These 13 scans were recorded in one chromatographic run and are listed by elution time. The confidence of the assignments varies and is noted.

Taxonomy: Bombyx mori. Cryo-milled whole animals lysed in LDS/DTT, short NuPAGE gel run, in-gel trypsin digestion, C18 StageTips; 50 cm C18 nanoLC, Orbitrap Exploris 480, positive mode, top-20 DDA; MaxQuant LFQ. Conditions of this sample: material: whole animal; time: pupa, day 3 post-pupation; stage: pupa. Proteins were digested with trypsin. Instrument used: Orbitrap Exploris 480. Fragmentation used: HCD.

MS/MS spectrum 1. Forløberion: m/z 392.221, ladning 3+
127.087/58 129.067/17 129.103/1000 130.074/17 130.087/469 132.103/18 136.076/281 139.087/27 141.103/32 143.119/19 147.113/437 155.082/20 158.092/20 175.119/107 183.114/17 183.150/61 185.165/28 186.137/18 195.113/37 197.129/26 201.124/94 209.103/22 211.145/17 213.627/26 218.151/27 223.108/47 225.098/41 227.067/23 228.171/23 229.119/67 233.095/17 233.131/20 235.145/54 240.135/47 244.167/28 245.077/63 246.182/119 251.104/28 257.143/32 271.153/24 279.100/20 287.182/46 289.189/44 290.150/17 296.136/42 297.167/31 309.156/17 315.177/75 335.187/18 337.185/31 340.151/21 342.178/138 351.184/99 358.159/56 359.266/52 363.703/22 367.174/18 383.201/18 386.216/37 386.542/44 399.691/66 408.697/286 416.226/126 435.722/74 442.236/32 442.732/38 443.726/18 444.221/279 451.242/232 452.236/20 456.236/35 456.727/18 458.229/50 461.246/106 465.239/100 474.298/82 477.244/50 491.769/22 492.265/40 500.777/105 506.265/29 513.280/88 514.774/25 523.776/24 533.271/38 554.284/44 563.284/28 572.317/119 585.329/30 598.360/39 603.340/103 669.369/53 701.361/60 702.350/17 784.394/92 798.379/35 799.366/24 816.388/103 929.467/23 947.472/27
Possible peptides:
  (+57.02)-RTEKEDLVK (0.65)
Observed mass: 1173.641 Da
Fragment annotation: y1 +K at 147.113 | y2 +V at 246.182 | y3 +L at 359.266 | y4 +D at 474.298 | y5 +E at 603.340 | b2 +(+57.02)-RT at 315.177 | b2^2 at 158.092 | b3 +E at 444.221 | b4 +K at 572.317 | b5 +E at 701.361 | b5^2 at 351.184 | b6 +D at 816.388 | b6^2 at 408.697 | b7 +L at 929.467 | b7^2 at 465.239 | b8^2 +V at 514.774 | y1-H2O at 129.103 | y1-NH3 at 130.087 | y2-H2O at 228.171 | y5-H2O at 585.329 | b2-H2O at 297.167 | b5-H2O^2 at 342.178 | b6-H2O at 798.379 | b6-NH3 at 799.366 | b6-H2O^2 at 399.691 | b7-H2O^2 at 456.236 | b7-NH3^2 at 456.727 | b8-NH3^2 at 506.265 | a1 at 186.137 | a2 at 287.182 | a3 at 416.226 | prec-H2O^3 at 386.216 | prec-NH3^3 at 386.542 | internal DL-CO at 201.124 | internal ED-H2O at 227.067 | internal DL at 229.119 | internal ED at 245.077 | internal EDL-H2O at 340.151 | internal EDL at 358.159

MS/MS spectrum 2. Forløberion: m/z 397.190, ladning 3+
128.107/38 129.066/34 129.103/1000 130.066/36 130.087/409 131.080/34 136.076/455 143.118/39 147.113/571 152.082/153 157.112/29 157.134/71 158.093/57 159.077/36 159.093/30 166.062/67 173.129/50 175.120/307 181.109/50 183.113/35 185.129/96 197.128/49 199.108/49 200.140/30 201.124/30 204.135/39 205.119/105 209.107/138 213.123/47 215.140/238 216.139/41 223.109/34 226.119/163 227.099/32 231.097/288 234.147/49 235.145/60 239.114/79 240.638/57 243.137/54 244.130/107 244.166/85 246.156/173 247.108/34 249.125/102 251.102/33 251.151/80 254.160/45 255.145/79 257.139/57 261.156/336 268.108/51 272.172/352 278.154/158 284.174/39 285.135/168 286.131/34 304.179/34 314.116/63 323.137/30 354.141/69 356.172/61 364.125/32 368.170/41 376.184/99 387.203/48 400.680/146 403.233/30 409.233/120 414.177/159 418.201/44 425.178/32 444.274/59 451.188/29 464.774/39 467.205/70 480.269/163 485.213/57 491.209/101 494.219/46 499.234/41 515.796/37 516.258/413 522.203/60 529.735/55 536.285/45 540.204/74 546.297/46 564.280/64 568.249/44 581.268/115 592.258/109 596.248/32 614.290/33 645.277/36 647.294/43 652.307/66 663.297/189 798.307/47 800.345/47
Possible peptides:
  LEFHATN(+0.98)DNK (0.99)
Chemical formula: C51H76N14O19
Share of listed intensity explained: 37%
Observed mass: 1188.548 Da
Residues whose order the peaks leave open: L1-E2
Fragment annotation: y1 +K at 147.113 | y2 +N at 261.156 | y2^2 at 131.080 | y3 +D at 376.184 | y4 +N(+0.98) at 491.209 | y5 +T at 592.258 | y6 +A at 663.297 | y7^2 +H at 400.680 | b2 +LE at 243.137 | y1-H2O at 129.103 | y1-NH3 at 130.087 | y2-NH3 at 244.130 | y9-H2O^2 at 529.735 | a2 at 215.140 | internal FHA at 356.172 | internal EFH at 414.177 | internal HATN(+0.98) at 425.178 | internal EFHA at 485.213

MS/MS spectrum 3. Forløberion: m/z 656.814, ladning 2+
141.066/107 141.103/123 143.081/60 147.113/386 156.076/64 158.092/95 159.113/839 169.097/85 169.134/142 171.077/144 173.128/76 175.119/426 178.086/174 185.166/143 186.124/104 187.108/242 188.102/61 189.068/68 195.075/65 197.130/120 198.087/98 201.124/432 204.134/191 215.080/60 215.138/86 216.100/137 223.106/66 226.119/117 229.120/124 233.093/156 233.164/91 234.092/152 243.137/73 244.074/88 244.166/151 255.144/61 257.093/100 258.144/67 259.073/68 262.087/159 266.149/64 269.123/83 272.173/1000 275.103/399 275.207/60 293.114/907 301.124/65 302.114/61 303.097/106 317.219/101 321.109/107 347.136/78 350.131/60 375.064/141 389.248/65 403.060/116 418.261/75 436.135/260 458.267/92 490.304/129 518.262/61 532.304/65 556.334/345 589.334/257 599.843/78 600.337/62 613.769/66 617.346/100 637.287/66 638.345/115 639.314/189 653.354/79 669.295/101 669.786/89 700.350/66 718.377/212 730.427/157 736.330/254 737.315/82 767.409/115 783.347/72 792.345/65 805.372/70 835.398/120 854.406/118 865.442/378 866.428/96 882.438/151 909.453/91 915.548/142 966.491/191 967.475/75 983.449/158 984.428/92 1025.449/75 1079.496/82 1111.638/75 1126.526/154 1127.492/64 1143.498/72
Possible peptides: no confident match
Observed mass: 1311.613 Da

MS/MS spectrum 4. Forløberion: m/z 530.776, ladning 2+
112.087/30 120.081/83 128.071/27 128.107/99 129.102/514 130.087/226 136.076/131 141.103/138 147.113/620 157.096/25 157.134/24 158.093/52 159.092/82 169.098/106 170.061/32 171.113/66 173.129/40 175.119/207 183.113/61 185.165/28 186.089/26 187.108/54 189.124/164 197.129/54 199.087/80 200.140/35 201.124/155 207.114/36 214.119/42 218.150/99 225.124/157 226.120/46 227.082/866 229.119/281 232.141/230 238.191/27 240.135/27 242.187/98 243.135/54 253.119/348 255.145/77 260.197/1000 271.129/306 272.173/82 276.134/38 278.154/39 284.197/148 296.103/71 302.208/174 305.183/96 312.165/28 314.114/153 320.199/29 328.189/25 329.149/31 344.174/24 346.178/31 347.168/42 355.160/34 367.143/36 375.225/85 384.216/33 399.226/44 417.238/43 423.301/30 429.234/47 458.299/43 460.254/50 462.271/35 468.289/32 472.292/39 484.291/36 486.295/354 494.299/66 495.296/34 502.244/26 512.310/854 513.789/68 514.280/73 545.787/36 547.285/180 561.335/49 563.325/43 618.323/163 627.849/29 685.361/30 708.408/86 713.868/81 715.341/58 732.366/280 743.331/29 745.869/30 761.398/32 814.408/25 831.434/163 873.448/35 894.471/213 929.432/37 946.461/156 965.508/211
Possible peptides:
  IDVNASIDGR selected as M+1 (0.99)
Chemical formula: C43H74N14O17
Share of listed intensity explained: 18%
Observed mass: 1059.537 Da (M+1 peak)
Residues whose order the peaks leave open: none
Fragment annotation: y1 +R at 175.119 | y2 +G at 232.141 | y3 +D at 347.168 | y4 +I at 460.254 | y5 +S at 547.285 | y6 +A at 618.323 | y7 +N at 732.366 | y8 +V at 831.434 | y9 +D at 946.461 | b2 +ID at 229.119 | b3 +V at 328.189 | y1-NH3 at 158.093 | y7-NH3 at 715.341 | y8-NH3 at 814.408 | y9-NH3 at 929.432 | a2 at 201.124 | immonium R-NH3 at 112.087

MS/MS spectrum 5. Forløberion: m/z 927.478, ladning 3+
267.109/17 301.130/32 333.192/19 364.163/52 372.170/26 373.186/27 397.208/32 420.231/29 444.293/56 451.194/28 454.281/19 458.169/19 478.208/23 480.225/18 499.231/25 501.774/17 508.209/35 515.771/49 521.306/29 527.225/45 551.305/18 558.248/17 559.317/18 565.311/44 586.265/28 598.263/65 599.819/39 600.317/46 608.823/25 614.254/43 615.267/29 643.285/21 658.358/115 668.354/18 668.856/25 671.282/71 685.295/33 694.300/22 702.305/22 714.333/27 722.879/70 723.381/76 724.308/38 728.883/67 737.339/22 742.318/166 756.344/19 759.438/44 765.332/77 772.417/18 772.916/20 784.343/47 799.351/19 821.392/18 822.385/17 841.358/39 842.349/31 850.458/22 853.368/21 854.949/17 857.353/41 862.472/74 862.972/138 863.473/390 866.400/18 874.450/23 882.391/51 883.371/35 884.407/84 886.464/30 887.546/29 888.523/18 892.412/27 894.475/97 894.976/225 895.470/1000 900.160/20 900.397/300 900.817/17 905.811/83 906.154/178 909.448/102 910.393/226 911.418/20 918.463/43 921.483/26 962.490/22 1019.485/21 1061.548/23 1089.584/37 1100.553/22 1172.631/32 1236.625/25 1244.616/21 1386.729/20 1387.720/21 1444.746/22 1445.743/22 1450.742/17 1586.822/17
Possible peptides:
  RLNHHPFQVSIDVM(+15.99)SDKTVDAVVR selected as M+1 (0.90)
Chemical formula: C120H195N37O37S
Share of listed intensity explained: 17%
Observed mass: 2779.412 Da (M+1 peak)
Residues whose order the peaks leave open: R1-H5, P6-Q8, A21-R24
Fragment annotation: y4 at 444.293 | y5 +D at 559.317 | y7 +TV at 759.438 | y8 +K at 887.546 | y9^2 +D at 501.774 | y10 +S at 1089.584 | y11 +M(+15.99) at 1236.625 | y12^2 +V at 668.354 | y13 +D at 1450.742 | b5 at 658.358 | b8^2 +PFQ at 515.771 | b9^2 +V at 565.311 | b10^2 +S at 608.823 | b12 +ID at 1444.746 | b12^2 at 722.879 | b13^2 +V at 772.417 | b18^2 at 1061.548 | y11-CH4SO at 1172.631 | y13-CH4SO at 1386.729 | b10-H2O^2 at 599.819 | b10-NH3^2 at 600.317 | b22-H2O^2 at 1244.616 | prec-NH3^3 at 921.483 | y12^2 13C at 668.856 | b12^2 13C at 723.381 | b13^2 13C at 772.916 | y13-CH4SO 13C at 1387.720 | b12 13C at 1445.743

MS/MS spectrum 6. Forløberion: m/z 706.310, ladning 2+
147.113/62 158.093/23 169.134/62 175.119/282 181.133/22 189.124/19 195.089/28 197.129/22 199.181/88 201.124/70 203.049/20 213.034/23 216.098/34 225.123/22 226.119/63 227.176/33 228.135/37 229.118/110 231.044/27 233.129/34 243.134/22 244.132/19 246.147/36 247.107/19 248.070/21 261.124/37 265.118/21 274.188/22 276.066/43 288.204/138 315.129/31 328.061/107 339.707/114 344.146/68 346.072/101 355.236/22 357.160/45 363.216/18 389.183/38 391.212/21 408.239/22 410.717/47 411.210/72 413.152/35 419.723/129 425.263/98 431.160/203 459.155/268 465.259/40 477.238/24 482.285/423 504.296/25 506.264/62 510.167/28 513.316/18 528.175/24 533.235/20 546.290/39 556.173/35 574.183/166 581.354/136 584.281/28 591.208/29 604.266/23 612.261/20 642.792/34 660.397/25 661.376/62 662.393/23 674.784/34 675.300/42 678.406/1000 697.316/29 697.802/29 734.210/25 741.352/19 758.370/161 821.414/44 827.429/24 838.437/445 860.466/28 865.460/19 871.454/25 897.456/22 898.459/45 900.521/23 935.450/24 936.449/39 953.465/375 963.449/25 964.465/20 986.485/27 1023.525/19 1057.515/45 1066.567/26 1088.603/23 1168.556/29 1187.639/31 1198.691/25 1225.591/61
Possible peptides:
  C(+39.99)SDLDC(+57.02)PVGHLR (0.75)
Observed mass: 1410.605 Da
Fragment annotation: y1 +R at 175.119 | y2 +L at 288.204 | y3 +H at 425.263 | y4 +G at 482.285 | y5 +V at 581.354 | y6 +P at 678.406 | y6^2 at 339.707 | y7 +C(+57.02) at 838.437 | y7^2 at 419.723 | y8 +D at 953.465 | y8^2 at 477.238 | b2 +C(+39.99)S at 231.044 | b3 +D at 346.072 | b4 +L at 459.155 | b5 +D at 574.183 | b6 +C(+57.02) at 734.210 | y1-NH3 at 158.093 | y3-NH3 at 408.239 | y4-NH3 at 465.259 | y6-NH3 at 661.376 | y7-NH3 at 821.414 | y7-NH3^2 at 411.210 | y8-H2O at 935.450 | b2-H2O at 213.034 | b3-H2O at 328.061 | b5-H2O at 556.173 | a2 at 203.049 | a4 at 431.160 | prec-NH3^2 at 697.802 | internal PV-CO at 169.134 | internal GH at 195.089 | internal PV at 197.129 | internal DL-CO at 201.124 | internal DL at 229.118 | internal DC(+57.02)-CO at 248.070 | internal DC(+57.02) at 276.066 | internal DLD at 344.146 | internal C(+57.02)PV at 357.160 | internal PVGH at 391.212 | internal PVGHL at 504.296

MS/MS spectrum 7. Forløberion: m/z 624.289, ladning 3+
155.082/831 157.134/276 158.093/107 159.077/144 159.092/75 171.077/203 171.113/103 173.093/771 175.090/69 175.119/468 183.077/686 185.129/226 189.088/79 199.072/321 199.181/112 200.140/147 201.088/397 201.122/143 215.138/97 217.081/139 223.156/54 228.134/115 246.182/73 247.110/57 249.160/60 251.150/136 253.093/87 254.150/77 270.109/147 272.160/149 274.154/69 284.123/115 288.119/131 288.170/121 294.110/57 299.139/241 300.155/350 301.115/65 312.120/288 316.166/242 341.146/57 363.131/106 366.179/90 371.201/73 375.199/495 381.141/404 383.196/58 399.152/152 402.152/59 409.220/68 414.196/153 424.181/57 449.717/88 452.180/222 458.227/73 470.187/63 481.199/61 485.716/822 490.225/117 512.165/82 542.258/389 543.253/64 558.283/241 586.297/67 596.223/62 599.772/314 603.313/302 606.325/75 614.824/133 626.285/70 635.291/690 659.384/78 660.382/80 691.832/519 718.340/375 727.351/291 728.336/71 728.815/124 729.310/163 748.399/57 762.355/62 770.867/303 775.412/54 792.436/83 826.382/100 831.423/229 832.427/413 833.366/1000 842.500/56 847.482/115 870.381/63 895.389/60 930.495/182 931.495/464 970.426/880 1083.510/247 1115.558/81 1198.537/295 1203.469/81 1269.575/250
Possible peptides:
  EAESALADLHDDLDAER selected as M+1 (0.99)
Chemical formula: C76H120N22O33
Share of listed intensity explained: 63%
Observed mass: 1869.845 Da (M+1 peak)
Residues whose order the peaks leave open: E1-A2, A15-E16
Fragment annotation: y1 +R at 175.119 | y3 +AE at 375.199 | y4 +D at 490.225 | y5 +L at 603.313 | y6 +D at 718.340 | y7 +D at 833.366 | y8 +H at 970.426 | y8^2 at 485.716 | y9 +L at 1083.510 | y9^2 at 542.258 | y10 +D at 1198.537 | y10^2 at 599.772 | y11 +A at 1269.575 | y11^2 at 635.291 | y12^2 +L at 691.832 | y13^2 +A at 727.351 | y14^2 +S at 770.867 | b2 +EA at 201.088 | y1-NH3 at 158.093 | y11-H2O^2 at 626.285 | y14-NH3^2 at 762.355 | y15-H2O^2 at 826.382 | b2-H2O at 183.077 | b3-H2O at 312.120 | b4-H2O at 399.152 | b5-H2O at 470.187 | a2 at 173.093 | internal AL-CO at 157.134 | internal SA at 159.077 | internal AL at 185.129 | internal ES-CO at 189.088 | internal ES-H2O at 199.072 | internal ES at 217.081 | internal LH-CO at 223.156 | internal LH at 251.150 | internal HD at 253.093 | internal SAL-H2O at 254.150 | internal AES-H2O at 270.109 | internal SAL at 272.160 | internal AES at 288.119 | internal LAD at 300.155 | internal DLH at 366.179

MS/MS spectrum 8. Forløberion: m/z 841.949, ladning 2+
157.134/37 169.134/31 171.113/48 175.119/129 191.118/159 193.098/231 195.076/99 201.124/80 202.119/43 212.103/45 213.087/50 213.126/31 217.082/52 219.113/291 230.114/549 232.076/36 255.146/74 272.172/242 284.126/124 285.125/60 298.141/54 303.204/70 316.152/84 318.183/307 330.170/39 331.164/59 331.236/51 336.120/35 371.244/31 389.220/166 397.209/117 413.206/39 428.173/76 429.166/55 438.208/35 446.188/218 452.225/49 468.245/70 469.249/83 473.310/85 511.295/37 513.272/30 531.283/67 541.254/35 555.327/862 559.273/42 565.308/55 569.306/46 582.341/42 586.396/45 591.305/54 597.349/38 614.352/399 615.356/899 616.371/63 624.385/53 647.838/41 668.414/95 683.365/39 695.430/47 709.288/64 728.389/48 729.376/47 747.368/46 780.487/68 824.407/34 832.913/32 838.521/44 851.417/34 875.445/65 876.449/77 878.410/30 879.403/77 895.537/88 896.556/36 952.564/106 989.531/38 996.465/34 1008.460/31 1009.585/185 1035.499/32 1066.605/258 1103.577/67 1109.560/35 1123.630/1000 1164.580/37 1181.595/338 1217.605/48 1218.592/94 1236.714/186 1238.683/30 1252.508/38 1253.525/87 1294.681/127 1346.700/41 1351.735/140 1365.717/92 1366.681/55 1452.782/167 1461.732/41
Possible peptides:
  TQTDIGGGGGGLIPSVPR selected as M+1 (0.99)
Chemical formula: C71H120N22O25
Share of listed intensity explained: 45%
Observed mass: 1681.883 Da (M+1 peak)
Residues whose order the peaks leave open: T1-Q2, G11-L12, P14-S15
Fragment annotation: y1 +R at 175.119 | y2 +P at 272.172 | y3 +V at 371.244 | y5 +PS at 555.327 | y6 +I at 668.414 | y8 +GL at 838.521 | y9 +G at 895.537 | y10 +G at 952.564 | y11 +G at 1009.585 | y12 +G at 1066.605 | y13 +G at 1123.630 | y14 +I at 1236.714 | y15 +D at 1351.735 | y16 +T at 1452.782 | b2 +TQ at 230.114 | b3 +T at 331.164 | b4 +D at 446.188 | b5 +I at 559.273 | y2-NH3 at 255.146 | b2-H2O at 212.103 | b2-NH3 at 213.087 | b4-H2O at 428.173 | b4-NH3 at 429.166 | b5-H2O at 541.254 | b12-H2O at 996.465 | b13-H2O at 1109.560 | a2 at 202.119 | a5 at 531.283 | internal IG at 171.113 | internal TD at 217.082 | internal TDI at 330.170

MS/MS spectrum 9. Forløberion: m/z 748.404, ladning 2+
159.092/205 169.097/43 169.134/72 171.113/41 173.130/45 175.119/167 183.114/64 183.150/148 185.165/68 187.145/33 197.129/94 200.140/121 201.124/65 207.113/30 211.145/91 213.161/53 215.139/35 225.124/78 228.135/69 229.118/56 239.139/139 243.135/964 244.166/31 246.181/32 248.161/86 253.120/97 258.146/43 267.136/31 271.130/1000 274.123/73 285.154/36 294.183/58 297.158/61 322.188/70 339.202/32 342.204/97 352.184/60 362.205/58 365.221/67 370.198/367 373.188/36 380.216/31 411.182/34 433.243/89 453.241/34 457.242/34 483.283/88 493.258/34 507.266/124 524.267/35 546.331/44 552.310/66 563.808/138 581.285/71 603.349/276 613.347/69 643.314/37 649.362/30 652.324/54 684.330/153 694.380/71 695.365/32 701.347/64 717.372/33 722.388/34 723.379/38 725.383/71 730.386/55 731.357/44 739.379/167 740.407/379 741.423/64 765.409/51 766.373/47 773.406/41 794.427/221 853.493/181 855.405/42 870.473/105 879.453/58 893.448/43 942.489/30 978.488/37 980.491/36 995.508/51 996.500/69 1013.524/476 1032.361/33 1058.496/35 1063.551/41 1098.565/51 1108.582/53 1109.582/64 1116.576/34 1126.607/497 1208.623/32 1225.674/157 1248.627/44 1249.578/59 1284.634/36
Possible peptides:
  (+42.01)-DLVIC(+57.02)IHGLANTK (0.70)
Observed mass: 1494.793 Da
Fragment annotation: y2 +TK at 248.161 | y3 +N at 362.205 | y4 +A at 433.243 | y5 +L at 546.331 | y6 +G at 603.349 | y7 +H at 740.407 | y8 +I at 853.493 | y9 +C(+57.02) at 1013.524 | y9^2 at 507.266 | y10 +I at 1126.607 | y10^2 at 563.808 | y11 +V at 1225.674 | y11^2 at 613.347 | b2 +(+42.01)-DL at 271.130 | b3 +V at 370.198 | b4 +I at 483.283 | b5 +C(+57.02) at 643.314 | y7-NH3 at 723.379 | y9-H2O at 995.508 | y9-NH3 at 996.500 | y10-NH3 at 1109.582 | b2-H2O at 253.120 | b3-H2O at 352.184 | a2 at 243.135 | a3 at 342.204 | internal GL at 171.113 | internal LV-CO at 185.165 | internal LV at 213.161 | internal IC(+57.02) at 274.123 | internal C(+57.02)IH at 411.182 | internal IC(+57.02)IH at 524.267

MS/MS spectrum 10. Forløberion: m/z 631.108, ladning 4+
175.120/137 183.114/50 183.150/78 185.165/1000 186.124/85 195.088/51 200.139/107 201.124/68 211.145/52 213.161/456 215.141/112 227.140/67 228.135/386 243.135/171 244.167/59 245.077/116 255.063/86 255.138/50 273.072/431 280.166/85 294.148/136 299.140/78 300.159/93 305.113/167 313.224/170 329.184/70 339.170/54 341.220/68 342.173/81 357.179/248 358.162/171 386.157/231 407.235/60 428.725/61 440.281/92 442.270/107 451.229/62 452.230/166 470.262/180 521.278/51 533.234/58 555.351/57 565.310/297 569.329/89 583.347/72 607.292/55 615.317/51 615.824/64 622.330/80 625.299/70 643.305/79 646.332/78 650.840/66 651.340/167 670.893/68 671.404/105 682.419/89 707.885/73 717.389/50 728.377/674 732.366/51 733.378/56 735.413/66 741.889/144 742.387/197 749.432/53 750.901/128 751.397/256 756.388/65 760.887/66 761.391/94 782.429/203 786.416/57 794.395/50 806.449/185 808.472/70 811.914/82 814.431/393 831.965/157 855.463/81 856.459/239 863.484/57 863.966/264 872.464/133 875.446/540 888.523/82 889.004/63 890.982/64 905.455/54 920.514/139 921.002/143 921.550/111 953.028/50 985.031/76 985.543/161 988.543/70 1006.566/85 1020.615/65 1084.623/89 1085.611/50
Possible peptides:
  LVLGGLEIVGDDAK(+57.02)VIHLTNLM(+15.99)K (0.70)
Observed mass: 2520.403 Da
Fragment annotation: y2 +M(+15.99)K at 294.148 | y3 +L at 407.235 | y4 +N at 521.278 | y5 +T at 622.330 | y6 +L at 735.413 | y7 +H at 872.464 | y8 +I at 985.543 | y8^3 at 329.184 | y9 +V at 1084.623 | y11^2 +AK(+57.02) at 670.893 | y14^2 +GDD at 814.431 | y15^2 +V at 863.966 | y16^2 +I at 920.514 | y17^2 +E at 985.031 | b2 +LV at 213.161 | b5 +LGG at 440.281 | b7 +LE at 682.419 | y6-H2O at 717.389 | y7-CH4SO at 808.472 | y8-CH4SO at 921.550 | y14-CH4SO^2 at 782.429 | y15-CH4SO^2 at 831.965 | y15-NH3^2 at 855.463 | y17-CH4SO^2 at 953.028 | a2 at 185.165 | internal LGG at 228.135 | internal GLE at 300.159 | internal LGGL at 341.220 | internal GGLE at 357.179 | internal LTNL at 442.270

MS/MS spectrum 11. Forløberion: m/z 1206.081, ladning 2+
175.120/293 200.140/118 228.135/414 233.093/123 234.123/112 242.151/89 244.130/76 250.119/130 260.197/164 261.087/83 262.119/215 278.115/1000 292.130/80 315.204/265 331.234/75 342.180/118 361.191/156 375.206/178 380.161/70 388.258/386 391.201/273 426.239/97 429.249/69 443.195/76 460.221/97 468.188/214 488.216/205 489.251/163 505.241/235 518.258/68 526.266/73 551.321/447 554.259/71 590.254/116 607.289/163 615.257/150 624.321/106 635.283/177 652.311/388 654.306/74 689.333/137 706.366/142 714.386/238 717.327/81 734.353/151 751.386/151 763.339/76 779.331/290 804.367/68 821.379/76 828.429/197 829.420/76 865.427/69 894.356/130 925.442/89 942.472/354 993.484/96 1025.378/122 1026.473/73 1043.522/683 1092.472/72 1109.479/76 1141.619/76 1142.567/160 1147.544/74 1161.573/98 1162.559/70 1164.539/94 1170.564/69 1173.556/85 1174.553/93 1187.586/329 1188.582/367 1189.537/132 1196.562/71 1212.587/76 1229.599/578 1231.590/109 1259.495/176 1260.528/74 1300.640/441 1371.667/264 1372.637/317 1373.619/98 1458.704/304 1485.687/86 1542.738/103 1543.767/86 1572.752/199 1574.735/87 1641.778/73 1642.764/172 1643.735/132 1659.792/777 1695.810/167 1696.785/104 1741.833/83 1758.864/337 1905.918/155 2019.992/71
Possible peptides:
  YNLNFVSNSAAWTNNYYGALK selected as M+1 (0.99)
Chemical formula: C111H156N28O33
Share of listed intensity explained: 63%
Observed mass: 2410.147 Da (M+1 peak)
Residues whose order the peaks leave open: Y1-N2, L20-K21
Fragment annotation: y2 +LK at 260.197 | y3 +A at 331.234 | y4 +G at 388.258 | y5 +Y at 551.321 | y6 +Y at 714.386 | y7 +N at 828.429 | y8 +N at 942.472 | y9 +T at 1043.522 | y10 +W at 1229.599 | y11 +A at 1300.640 | y12 +A at 1371.667 | y13 +S at 1458.704 | y14 +N at 1572.752 | y15 +S at 1659.792 | y16 +V at 1758.864 | y17 +F at 1905.918 | y18 +N at 2019.992 | b2 +YN at 278.115 | b3 +L at 391.201 | b4 +N at 505.241 | b5 +F at 652.311 | b6 +V at 751.386 | b15 at 1696.785 | y8-NH3 at 925.442 | y10-NH3 at 1212.587 | y15-H2O at 1641.778 | y15-NH3 at 1642.764 | y16-NH3 at 1741.833 | b2-NH3 at 261.087 | b4-NH3 at 488.216 | b5-NH3 at 635.283 | b6-NH3 at 734.353 | b7-NH3 at 821.379 | b11-NH3 at 1164.539 | a2 at 250.119 | a5 at 624.321 | prec-H2O^2 at 1196.562 | internal NL-CO at 200.140 | internal NL at 228.135 | internal NF-CO at 234.123 | internal GAL at 242.151 | internal NF at 262.119 | internal YGA at 292.130 | internal NLN at 342.180 | internal NFV at 361.191 | internal LNF at 375.206 | internal NLNF at 489.251

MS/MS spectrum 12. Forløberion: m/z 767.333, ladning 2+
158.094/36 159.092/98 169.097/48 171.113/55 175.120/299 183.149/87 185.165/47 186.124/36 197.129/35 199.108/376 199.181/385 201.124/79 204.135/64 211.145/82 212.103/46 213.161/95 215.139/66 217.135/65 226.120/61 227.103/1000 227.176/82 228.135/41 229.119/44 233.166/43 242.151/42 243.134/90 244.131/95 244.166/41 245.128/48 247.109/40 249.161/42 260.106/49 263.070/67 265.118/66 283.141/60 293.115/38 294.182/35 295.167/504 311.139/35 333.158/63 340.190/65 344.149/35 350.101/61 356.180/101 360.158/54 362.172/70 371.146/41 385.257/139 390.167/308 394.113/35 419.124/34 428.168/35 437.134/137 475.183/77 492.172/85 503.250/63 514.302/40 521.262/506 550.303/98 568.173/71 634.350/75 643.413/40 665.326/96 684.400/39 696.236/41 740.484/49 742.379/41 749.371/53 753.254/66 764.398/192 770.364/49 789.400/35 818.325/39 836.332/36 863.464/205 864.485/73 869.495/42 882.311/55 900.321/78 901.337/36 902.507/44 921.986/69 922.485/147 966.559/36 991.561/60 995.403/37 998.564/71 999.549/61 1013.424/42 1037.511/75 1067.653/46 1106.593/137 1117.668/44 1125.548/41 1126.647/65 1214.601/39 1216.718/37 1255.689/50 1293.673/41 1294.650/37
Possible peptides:
  SSM(+15.99)DMQGFIPEYL (0.98)
Chemical formula: C67H100N14O23S2
Share of listed intensity explained: 19%
Observed mass: 1532.651 Da
Termini: one end was not made by the enzyme
Residues whose order the peaks leave open: S1-D4, P10-E11, Y12-L13
Fragment annotation: y2 +YL at 295.167 | y4 +PE at 521.262 | y5 +I at 634.350 | b4 at 437.134 | b5 +M at 568.173 | b6 +Q at 696.236 | b7 +G at 753.254 | b8 +F at 900.321 | b9 +I at 1013.424 | y4-H2O at 503.250 | b4-H2O at 419.124 | b8-CH4SO at 836.332 | b8-H2O at 882.311 | b9-H2O at 995.403

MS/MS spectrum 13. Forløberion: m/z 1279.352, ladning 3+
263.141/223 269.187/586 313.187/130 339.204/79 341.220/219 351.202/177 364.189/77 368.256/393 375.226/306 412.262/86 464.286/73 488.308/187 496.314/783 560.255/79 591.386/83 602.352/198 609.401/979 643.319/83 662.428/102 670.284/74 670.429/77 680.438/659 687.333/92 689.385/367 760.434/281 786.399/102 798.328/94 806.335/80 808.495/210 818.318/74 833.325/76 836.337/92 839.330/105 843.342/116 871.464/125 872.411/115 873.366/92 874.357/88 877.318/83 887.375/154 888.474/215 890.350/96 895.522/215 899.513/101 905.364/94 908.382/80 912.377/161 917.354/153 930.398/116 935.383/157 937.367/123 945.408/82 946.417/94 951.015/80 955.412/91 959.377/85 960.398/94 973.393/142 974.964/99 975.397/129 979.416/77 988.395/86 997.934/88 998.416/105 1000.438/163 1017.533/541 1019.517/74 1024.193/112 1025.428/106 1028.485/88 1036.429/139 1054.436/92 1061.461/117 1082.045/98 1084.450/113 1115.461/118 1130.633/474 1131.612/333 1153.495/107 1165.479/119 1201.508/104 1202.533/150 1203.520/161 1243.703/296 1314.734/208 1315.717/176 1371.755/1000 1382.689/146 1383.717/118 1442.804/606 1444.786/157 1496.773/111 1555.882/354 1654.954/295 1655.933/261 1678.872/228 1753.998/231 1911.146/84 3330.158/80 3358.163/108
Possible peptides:
  (+42.01)-LLVQLAQSQDDEIGDGTTGVVVLAGALLEQASNLLDK (0.90)
Chemical formula: C166H279N43O60
Share of listed intensity explained: 53%
Observed mass: 3835.034 Da
Residues whose order the peaks leave open: L1-L2, Q9-E12, I13-V20, L35-K37
Fragment annotation: y3 +LDK at 375.226 | y4 +L at 488.308 | y5 +N at 602.352 | y6 +S at 689.385 | y7 +A at 760.434 | y8 +Q at 888.474 | y9 +E at 1017.533 | y11 +LL at 1243.703 | y12 +A at 1314.734 | y13 +G at 1371.755 | y14 +A at 1442.804 | y15 +L at 1555.882 | y16 +V at 1654.954 | y17 +V at 1753.998 | b2 +(+42.01)-LL at 269.187 | b3 +V at 368.256 | b4 +Q at 496.314 | b5 +L at 609.401 | b6 +A at 680.438 | b7 +Q at 808.495 | b8 +S at 895.522 | b12 at 1382.689 | y8-NH3 at 871.464 | b5-H2O at 591.386 | b6-H2O at 662.428 | internal QLA at 313.187 | internal LVQ at 341.220